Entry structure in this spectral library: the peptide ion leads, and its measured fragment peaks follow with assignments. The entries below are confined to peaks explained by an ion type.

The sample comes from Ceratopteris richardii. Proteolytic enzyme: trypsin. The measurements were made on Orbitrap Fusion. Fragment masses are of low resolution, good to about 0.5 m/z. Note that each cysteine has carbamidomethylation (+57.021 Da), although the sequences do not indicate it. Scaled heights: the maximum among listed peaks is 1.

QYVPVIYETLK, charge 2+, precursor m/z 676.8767
292.17 [0.02] <b2>
391.16 [0.05] <b3>
481.88 [0.18] <y8^2>
570.30 [0.05] <b5-NH3>
653.37 [0.08] <y5>
654.41 [0.03] <y5+i>
668.11 [1.00] <p-H2O^2>
766.50 [0.04] <y6>
767.52 [0.02] <y6+i>
846.39 [0.02] <b7-NH3>
962.55 [0.18] <y8>
963.54 [0.08] <y8+i>
1061.52 [0.02] <y9>
Conf.: near certain